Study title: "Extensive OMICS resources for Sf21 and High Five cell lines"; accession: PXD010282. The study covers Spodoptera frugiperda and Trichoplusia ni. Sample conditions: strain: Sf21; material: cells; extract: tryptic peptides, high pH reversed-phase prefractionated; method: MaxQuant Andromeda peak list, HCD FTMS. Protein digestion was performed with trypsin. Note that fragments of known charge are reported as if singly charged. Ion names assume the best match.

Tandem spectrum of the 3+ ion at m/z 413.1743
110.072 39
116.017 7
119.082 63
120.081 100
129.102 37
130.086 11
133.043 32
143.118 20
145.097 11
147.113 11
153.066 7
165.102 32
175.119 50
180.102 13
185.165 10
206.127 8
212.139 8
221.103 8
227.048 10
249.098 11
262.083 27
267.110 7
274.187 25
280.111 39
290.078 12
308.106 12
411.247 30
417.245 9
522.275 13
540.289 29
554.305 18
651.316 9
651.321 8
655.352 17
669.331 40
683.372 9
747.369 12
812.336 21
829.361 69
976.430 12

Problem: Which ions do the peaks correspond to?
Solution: 175.12 = y1, 274.19 = y2, 411.25 = y3, 206.13 = y3(2+), 540.29 = y4, 669.33 = y5, 829.36 = y6, 976.43 = y7, 262.08 = b2, 522.28 = y4-H2O, 651.32 = y5-H2O, 812.34 = y6-NH3, 249.10 = int. EH-H2O, 267.11 = int. EH, 280.11 = int. C(+57.02)F-CO, 290.08 = int. C(+57.02)E, 308.11 = int. C(+57.02)F, 110.07 = H immonium, 120.08 = F immonium, 133.04 = C(cam) immonium

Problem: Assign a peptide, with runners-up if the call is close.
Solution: TC(+57.02)FC(+57.02)EEHVR
How sure: secure, 99%
Alternatives: nothing close